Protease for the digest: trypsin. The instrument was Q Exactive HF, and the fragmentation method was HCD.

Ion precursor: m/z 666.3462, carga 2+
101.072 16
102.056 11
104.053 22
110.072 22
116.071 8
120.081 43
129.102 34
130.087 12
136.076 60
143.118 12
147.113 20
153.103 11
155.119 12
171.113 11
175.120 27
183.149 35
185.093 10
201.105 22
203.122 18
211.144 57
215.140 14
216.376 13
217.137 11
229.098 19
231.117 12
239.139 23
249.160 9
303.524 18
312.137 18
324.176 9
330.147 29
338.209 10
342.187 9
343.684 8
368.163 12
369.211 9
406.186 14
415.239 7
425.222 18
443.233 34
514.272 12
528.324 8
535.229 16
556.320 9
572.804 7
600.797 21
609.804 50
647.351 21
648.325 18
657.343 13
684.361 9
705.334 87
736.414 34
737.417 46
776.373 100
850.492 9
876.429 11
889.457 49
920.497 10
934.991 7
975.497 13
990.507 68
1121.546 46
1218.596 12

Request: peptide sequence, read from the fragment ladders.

Since the precursor at m/z 666.3462 has charge 2+, its neutral mass is 1330.678 Da.

Reading from the C-terminal end, the y series starts at water plus a proton (19.018):
y1 175.120: +156.102 = R
y3 406.186: +231.066 = possibly A + C(+57.02)
y4 535.229: +129.043 = E
y6 705.334: +170.105 = possibly A + V, or G + L/I
y7 776.373: +71.039 = A
y8 889.457: +113.084 = L/I
y9 990.507: +101.050 = T
y10 1121.546: +131.039 = M
y11 1218.596: +97.050 = P
Between the last y ion and the whole peptide (MH+): 113.09 = L/I

b-ion series, N-terminus onward, starting at 1.007 (a proton):
b2 211.144: +210.137 = possibly L/I + P
b3 342.187: +131.043 = M
b4 443.233: +101.046 = T
b5 556.320: +113.087 = L/I

From these steps alone: LPMTLA{170.105}E{231.066}R. I and L are not distinguished.

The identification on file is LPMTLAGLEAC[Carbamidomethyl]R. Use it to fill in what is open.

170.105 = GL (calculated 170.106)
231.066 = AC[Carbamidomethyl] (calculated 231.068)
Whole peptide: calculated 1330.674 Da, measured 1330.678.

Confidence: very strong, 99%
Ion assignments:
175.120 y1
406.186 y3
535.229 y4
705.334 y6
776.373 y7
889.457 y8
990.507 y9
1121.546 y10
1218.596 y11
609.804 y11++
211.144 b2
342.187 b3
443.233 b4
556.320 b5
600.797 y11-H2O++
324.176 b3-H2O
425.222 b4-H2O
183.149 a2
415.239 a4
528.324 a5
657.343 prec-H2O++
143.118 internal GL-CO
171.113 internal GL
215.140 internal TL
312.137 internal PMT-H2O
330.147 internal PMT
514.272 internal PMTLA
102.056 E immonium
104.053 M immonium